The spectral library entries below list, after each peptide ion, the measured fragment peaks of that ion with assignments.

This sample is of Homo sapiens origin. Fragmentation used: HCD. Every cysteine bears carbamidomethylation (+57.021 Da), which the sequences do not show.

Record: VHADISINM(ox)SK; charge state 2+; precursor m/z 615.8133
110.072 | 31 <imm H>
129.103 | 6 <y1-H2O>
146.064 | 4
147.115 | 4 <y1>
166.062 | 48
175.120 | 52
209.105 | 10 <int(HA)>
209.141 | 21 <a2>
209.646 | 4
220.110 | 35
234.145 | 7 <y2>
237.136 | 100 <b2>
297.542 | 5
308.173 | 23 <b3>
324.131 | 5 <int(HAD)>
361.112 | 5
423.199 | 8 <b4>
485.725 | 5
495.227 | 11 <y4>
502.662 | 5
534.282 | 38 <y10-CH4SO 2+>
536.289 | 9 <b5>
556.276 | 6
566.280 | 67 <y10 2+>
577.937 | 6
583.815 | 20 <precursor-CH4SO 2+>
589.838 | 6
598.296 | 20
599.276 | 9
608.308 | 7 <y5>
695.344 | 12 <y6>
804.419 | 26
808.427 | 8 <y7>
811.899 | 6
859.458 | 10 <y8-CH4SO>
923.449 | 10 <y8>
930.492 | 36 <y9-CH4SO>
994.495 | 57 <y9>
995.305 | 6
1086.941 | 7
Confidence in the match: high